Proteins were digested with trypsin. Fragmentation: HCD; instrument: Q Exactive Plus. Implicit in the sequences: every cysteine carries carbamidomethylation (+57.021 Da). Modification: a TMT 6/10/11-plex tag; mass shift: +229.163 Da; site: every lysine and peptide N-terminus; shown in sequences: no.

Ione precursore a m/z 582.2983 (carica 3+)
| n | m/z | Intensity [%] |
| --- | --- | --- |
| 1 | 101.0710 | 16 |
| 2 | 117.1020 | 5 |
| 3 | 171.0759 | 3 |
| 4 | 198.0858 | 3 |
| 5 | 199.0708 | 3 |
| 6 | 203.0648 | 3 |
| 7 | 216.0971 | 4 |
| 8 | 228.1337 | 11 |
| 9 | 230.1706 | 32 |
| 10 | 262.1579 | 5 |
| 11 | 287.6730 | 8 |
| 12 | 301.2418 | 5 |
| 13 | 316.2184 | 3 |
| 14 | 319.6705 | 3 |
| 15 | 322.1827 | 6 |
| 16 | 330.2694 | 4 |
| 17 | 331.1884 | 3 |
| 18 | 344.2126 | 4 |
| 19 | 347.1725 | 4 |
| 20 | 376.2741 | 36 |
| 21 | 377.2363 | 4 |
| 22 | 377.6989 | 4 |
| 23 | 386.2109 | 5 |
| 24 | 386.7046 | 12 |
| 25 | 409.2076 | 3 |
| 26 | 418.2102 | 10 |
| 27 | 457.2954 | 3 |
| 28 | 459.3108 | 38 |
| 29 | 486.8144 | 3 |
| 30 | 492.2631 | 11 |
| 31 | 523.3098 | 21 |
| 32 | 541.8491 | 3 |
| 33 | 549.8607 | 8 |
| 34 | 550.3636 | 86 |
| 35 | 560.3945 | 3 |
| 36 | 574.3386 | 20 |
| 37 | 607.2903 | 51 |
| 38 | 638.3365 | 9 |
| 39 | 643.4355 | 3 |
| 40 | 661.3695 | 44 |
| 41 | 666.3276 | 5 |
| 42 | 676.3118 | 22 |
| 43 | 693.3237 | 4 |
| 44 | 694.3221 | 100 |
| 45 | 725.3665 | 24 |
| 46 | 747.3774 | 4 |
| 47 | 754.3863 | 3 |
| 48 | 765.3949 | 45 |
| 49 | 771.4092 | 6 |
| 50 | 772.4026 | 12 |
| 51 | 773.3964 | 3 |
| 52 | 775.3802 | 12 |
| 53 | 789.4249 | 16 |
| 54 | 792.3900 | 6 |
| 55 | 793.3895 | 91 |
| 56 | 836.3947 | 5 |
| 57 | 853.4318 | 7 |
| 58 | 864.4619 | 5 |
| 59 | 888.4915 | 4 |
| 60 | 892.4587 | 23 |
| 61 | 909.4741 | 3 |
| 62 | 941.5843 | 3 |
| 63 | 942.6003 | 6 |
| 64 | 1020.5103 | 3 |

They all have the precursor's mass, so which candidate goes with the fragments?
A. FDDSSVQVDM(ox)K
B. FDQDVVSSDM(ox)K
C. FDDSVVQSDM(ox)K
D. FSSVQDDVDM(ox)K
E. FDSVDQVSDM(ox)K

C, peptide FDDSVVQSDM(ox)K.

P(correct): 99%
Peak assignments: y1 at 376.2741; y2 at 523.3098; y2^2 at 262.1579; y3 at 638.3365; y3^2 at 319.6705; y4 at 725.3665; y5 at 853.4318; b1 at 377.2363; b2 at 492.2631; b3 at 607.2903; b4 at 694.3221; b5 at 793.3895; b6 at 892.4587; b7 at 1020.5103; y2-64 at 459.3108; y3-64 at 574.3386; y3-64^2 at 287.6730; y4-64 at 661.3695; y5-64 at 789.4249; y5-17 at 836.3947; y5-18^2 at 418.2102; y6-64 at 888.4915; b4-18 at 676.3118; b5-18 at 775.3802; a4 at 666.3276; a5 at 765.3949; a6 at 864.4619; internal QS-18 at 198.0858; internal DS at 203.0648; internal QS at 216.0971; internal VQ at 228.1337; imm Q at 101.0710; intact tag at 230.1706